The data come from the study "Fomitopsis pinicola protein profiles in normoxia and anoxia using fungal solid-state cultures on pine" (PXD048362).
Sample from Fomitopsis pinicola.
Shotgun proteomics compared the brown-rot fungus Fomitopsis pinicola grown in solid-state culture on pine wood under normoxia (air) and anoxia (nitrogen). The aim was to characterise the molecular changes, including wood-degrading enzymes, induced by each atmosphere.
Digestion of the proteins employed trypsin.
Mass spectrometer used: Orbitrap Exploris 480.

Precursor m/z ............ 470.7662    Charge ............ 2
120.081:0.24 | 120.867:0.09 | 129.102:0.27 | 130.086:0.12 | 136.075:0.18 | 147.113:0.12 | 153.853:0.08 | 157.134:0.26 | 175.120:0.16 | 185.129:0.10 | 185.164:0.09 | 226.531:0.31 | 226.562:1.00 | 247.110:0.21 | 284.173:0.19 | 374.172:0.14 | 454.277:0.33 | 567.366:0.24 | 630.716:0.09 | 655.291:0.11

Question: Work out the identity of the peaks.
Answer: 454.277 -> y4+ | 129.102 -> y1-H2O+ | 567.366 -> y5+ | 247.110 -> a2+ | 284.173 -> y2+ | 136.075 -> immonium Y | 374.172 -> b3+ | 147.113 -> y1+ | 130.086 -> y1-NH3+

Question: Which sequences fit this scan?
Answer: (pyro)-QYVLGIHK [very strong]

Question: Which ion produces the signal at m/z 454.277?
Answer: The signal at m/z 454.277 is annotated y4+: the last 4 residues (GIHK), charge 1+.

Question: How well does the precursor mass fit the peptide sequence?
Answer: Using the theoretical m/z of 470.7662, one obtains an error of 0.0 ppm.